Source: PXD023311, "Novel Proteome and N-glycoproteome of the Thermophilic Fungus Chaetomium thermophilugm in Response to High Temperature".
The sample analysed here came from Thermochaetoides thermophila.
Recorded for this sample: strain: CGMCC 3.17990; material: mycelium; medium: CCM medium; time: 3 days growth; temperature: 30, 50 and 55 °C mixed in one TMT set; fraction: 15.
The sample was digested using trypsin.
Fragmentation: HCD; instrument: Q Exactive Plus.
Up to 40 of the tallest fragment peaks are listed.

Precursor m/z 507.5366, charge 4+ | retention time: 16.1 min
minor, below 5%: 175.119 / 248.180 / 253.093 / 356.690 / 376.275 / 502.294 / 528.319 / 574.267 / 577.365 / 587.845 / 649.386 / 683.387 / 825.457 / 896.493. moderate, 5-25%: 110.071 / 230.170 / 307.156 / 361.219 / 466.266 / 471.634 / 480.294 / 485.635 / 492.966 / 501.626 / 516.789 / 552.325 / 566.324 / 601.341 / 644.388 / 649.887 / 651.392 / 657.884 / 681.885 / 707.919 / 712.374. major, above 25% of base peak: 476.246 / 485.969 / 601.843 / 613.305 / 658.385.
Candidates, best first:
- [+229.1629]-DNDK[+229.1629]TVALVHDVSR	0.99
Modifications: a TMT 6/10/11-plex tag on the N-terminus and a TMT 6/10/11-plex tag on K4
Chemical formula: C81[13C]8H149N23[15N]2O28
Theoretical neutral mass: 2026.1213 Da
Precursor error: -2.0 ppm
Bonds covered: 10 of 13
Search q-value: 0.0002
From protein: Eukaryotic translation initiation factor 3 subunit H (CTHT_0031570, G0S4M8)
Location: 332-345
Organism: Chaetomium thermophilum
Neutral mass: 2026.117 Da
Annotated peaks:
y1	175.119
y3	361.219
y4	476.246
y5	613.305
y5(2+)	307.156
y6	712.374
y6(2+)	356.690
y7	825.457
y8	896.493
b3	574.267
b4(2+)	466.266
b5(2+)	516.789
b6(2+)	566.324
b7(2+)	601.843
b8(2+)	658.385
b9(2+)	707.919
HD internal	253.093
imm(H)	110.071
cleaved tag	230.170